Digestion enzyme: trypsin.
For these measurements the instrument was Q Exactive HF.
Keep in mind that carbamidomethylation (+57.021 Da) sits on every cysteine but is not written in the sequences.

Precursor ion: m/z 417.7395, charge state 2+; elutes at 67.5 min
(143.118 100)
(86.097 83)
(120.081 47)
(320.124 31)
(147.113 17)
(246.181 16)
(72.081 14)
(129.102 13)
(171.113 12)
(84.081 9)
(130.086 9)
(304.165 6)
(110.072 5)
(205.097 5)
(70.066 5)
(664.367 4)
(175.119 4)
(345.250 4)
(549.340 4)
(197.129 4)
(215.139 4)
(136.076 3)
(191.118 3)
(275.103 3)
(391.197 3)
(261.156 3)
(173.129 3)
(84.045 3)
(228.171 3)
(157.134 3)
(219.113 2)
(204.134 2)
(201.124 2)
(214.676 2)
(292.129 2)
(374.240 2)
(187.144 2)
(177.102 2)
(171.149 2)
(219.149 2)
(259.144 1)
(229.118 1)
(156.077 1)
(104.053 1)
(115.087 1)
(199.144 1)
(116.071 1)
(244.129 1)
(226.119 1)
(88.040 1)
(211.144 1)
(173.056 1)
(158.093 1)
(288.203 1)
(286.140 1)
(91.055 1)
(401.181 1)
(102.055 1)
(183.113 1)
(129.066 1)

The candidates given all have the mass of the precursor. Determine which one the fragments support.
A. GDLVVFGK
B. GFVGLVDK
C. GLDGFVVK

Chosen: C (GLDGFVVK). Ion matches (b and y): 5 for A, 3 for B and 7 for C.

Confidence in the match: almost certain, 98%
Ion assignments: 72.08 -> immonium V; 84.08 -> immonium K-NH3; 86.10 -> immonium L/I; 88.04 -> immonium D; 120.08 -> immonium F; 129.10 -> y1-H2O; 130.09 -> y1-NH3; 143.12 -> a2; 147.11 -> y1; 171.11 -> b2; 171.15 -> int(VV-CO); 173.06 -> int(DG); 177.10 -> int(GF-CO); 199.14 -> int(VV); 201.12 -> int(LD-CO); 205.10 -> int(GF); 228.17 -> y2-H2O; 229.12 -> int(LD); 246.18 -> y2; 286.14 -> b3; 304.17 -> int(GFV); 320.12 -> int(DGF); 345.25 -> y3; 549.34 -> y5; 664.37 -> y6